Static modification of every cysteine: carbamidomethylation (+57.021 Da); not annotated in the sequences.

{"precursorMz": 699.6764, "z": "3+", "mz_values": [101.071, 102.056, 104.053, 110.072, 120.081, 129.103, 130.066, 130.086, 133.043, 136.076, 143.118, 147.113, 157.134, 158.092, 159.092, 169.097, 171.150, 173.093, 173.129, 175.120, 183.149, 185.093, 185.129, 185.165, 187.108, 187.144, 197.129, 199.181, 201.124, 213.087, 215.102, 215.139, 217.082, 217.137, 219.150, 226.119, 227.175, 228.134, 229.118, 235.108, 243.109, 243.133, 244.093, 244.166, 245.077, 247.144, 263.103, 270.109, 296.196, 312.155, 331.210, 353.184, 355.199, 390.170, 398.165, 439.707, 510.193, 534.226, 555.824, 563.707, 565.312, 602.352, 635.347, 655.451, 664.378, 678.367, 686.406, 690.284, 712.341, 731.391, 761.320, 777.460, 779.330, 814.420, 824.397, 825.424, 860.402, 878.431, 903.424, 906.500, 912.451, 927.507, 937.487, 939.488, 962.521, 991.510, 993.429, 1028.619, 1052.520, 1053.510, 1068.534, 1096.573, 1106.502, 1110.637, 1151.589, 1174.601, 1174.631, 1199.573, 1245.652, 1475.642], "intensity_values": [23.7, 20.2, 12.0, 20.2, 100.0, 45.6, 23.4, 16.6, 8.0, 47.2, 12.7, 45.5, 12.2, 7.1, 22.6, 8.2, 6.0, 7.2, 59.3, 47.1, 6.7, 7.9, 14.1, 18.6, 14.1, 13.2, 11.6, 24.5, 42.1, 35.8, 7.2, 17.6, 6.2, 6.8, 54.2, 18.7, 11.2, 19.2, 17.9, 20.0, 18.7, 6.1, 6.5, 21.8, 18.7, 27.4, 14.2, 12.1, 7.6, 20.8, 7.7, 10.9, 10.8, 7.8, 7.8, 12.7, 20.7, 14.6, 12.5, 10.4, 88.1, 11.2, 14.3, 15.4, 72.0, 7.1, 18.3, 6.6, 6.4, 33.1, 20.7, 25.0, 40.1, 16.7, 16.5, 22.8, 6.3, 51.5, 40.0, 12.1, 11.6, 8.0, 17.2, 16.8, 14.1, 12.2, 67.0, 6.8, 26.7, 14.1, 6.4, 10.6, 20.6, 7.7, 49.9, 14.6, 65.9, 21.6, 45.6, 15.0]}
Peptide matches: {"HQDEPTAVDLLM[Oxidation]EVENIK": 0.99}
Chemical formula: C89H145N23O33S
Precursor mass error: -1.1 ppm
Explained intensity: 23%
Source protein: 26S proteasome regulatory non-ATPase subunit (Tb03.5L5.730, Q580S3)
Position in protein: 190-207
Taxon: Trypanosoma brucei
Precursor neutral mass: 2096.007 Da
Assigned peaks:
  101.071 imm. Q
  102.056 imm. E
  104.053 imm. M
  110.072 imm. H
  129.103 y1-18
  130.086 y1-17
  147.113 y1
  390.170 b7^2
  439.707 b8^2
  510.193 b4
  602.352 y5
  690.284 b6-18
  731.391 y6
  761.320 b7-18
  779.330 b7
  860.402 b8-18
  878.431 y7
  991.510 y8
  993.429 b9
  1106.502 b10

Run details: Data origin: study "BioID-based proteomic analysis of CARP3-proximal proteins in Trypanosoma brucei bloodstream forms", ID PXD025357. Sample organism: Trypanosoma brucei. Conditions of this sample: material: cells; time: bloodstream form. The protease used was trypsin. Spectra were acquired on Q Exactive. Charge deconvolution was applied to those fragments whose charge was readable.